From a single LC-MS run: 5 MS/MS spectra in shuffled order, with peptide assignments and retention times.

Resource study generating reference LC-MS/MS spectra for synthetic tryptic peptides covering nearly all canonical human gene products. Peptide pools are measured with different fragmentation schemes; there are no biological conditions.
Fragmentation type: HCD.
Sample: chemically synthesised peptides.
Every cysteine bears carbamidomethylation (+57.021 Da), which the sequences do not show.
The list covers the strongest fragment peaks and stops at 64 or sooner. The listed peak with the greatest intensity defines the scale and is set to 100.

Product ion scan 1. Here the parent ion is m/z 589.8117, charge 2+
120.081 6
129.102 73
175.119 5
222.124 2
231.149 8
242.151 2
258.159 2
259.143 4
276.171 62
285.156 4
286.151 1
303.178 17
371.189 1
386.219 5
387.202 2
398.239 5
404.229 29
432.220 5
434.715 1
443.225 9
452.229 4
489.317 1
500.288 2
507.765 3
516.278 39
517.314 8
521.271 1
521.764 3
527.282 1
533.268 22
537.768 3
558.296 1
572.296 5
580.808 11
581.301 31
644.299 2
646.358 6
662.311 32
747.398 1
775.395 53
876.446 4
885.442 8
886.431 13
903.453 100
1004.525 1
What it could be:
* FKQLETEQR 99%
Annotation:
immonium F: 120.08
y1: 175.12
internal QL: 242.15
b2-H2O: 258.16
b2-NH3: 259.14
b2: 276.17
y2-NH3: 286.15
y2: 303.18
b3-H2O: 386.22
b3-NH3: 387.20
b3: 404.23
y3: 432.22
y7-H2O++: 443.23
y7++: 452.23
a4: 489.32
b4-NH3: 500.29
y8-NH3++: 507.77
y8++: 516.28
b4: 517.31
y4: 533.27
p-H2O++: 580.81
p-NH3++: 581.30
y5-H2O: 644.30
b5: 646.36
y5: 662.31
b6: 747.40
y6: 775.40
b7: 876.45
y7-H2O: 885.44
y7-NH3: 886.43
y7: 903.45
tR = 16.9 min

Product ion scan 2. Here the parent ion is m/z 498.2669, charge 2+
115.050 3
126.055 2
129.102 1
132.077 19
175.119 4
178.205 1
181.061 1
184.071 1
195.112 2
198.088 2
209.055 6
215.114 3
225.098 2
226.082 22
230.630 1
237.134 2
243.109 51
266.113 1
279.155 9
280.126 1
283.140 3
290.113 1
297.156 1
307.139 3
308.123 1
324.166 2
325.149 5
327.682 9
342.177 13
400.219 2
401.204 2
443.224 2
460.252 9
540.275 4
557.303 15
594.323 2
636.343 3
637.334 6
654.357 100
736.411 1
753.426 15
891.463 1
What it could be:
* NQVPPPSTR 99%
Annotation:
y1: 175.12
internal PP: 195.11
a2: 215.11
b2-H2O: 225.10
b2-NH3: 226.08
y4++: 230.63
b2: 243.11
y5++: 279.16
b3-H2O: 324.17
b3-NH3: 325.15
y6++: 327.68
b3: 342.18
y4-NH3: 443.22
y4: 460.25
y5-NH3: 540.28
y5: 557.30
y6-H2O: 636.34
y6-NH3: 637.33
y6: 654.36
y7: 753.43
tR = 13.3 min

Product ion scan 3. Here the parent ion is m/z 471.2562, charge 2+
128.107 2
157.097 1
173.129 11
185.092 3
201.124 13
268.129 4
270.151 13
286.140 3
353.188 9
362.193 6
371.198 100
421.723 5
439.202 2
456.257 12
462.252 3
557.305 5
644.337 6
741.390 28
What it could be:
* VTPSTPSPR 99%
Annotation:
internal PS-CO: 157.10
a2: 173.13
internal PS: 185.09
b2: 201.12
internal TPS-H2O: 268.13
y5-H2O++: 270.15
internal TPS: 286.14
y7-H2O++: 362.19
y7++: 371.20
y8++: 421.72
y4: 456.26
p-H2O++: 462.25
y5: 557.31
y6: 644.34
y7: 741.39
tR = 15.8 min

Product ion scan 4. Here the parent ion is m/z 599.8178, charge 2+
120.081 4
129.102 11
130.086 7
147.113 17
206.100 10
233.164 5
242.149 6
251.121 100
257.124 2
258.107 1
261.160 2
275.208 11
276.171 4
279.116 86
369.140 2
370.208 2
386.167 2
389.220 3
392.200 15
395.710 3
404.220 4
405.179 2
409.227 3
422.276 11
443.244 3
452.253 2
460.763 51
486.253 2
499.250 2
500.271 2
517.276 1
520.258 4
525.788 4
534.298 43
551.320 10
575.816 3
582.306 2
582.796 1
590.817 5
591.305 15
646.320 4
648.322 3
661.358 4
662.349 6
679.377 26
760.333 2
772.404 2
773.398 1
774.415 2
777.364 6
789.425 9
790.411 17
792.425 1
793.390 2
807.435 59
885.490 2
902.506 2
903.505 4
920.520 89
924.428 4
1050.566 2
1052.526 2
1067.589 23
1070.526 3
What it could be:
* MFIQQEFKK 99%
Annotation:
immonium F: 120.08
y1-H2O: 129.10
y1-NH3: 130.09
y1: 147.11
internal FI-CO: 233.16
internal IQ: 242.15
a2: 251.12
internal QQ: 257.12
internal QE: 258.11
internal FI: 261.16
y2: 275.21
internal FK: 276.17
b2: 279.12
internal IQQ: 370.21
internal QQE: 386.17
internal FIQ: 389.22
b3: 392.20
y6-NH3++: 395.71
y6++: 404.22
internal QEF: 405.18
y3: 422.28
y7-NH3++: 452.25
y7++: 460.76
internal IQQE: 499.25
internal FIQQ: 517.28
b4: 520.26
y8-NH3++: 525.79
y8++: 534.30
y4: 551.32
p-H2O++: 590.82
p-NH3++: 591.31
b5: 648.32
y5-NH3: 662.35
y5: 679.38
b6-NH3: 760.33
b6: 777.36
y6-H2O: 789.43
y6-NH3: 790.41
y6: 807.44
y7-H2O: 902.51
y7: 920.52
b7: 924.43
y8-NH3: 1050.57
b8: 1052.53
y8: 1067.59
tR = 29.2 min

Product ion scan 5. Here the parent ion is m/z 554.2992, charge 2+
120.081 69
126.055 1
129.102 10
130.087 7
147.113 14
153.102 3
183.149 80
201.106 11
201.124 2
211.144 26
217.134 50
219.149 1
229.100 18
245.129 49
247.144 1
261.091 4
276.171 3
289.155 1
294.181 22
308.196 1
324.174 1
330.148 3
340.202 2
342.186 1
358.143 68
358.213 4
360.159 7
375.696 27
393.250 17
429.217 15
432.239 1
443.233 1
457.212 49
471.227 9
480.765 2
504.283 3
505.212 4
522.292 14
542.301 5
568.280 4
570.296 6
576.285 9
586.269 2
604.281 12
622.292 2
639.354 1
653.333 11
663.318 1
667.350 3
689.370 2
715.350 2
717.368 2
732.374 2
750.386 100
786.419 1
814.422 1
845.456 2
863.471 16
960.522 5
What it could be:
* FPLPMEVFK 99%
Annotation:
immonium F: 120.08
y1-H2O: 129.10
y1-NH3: 130.09
y1: 147.11
internal PL-CO: 183.15
internal PM-CO: 201.11
internal PL: 211.14
a2: 217.13
internal VF-CO: 219.15
internal PM: 229.10
b2: 245.13
internal VF: 247.14
internal ME: 261.09
y2-H2O: 276.17
y2: 294.18
internal PLP: 308.20
b3-H2O: 340.20
internal LPM: 342.19
internal PME: 358.14
b3: 358.21
internal MEV: 360.16
y6++: 375.70
y3: 393.25
y7++: 432.24
internal PMEV: 457.21
internal LPME: 471.23
y8++: 480.77
y4-H2O: 504.28
y4: 522.29
internal PLPME: 568.28
internal PMEVF: 604.28
y5: 653.33
internal PLPMEV: 667.35
b6: 715.35
y6-H2O: 732.37
y6: 750.39
a7: 786.42
b7: 814.42
y7-H2O: 845.46
y7: 863.47
y8: 960.52
tR = 51.4 min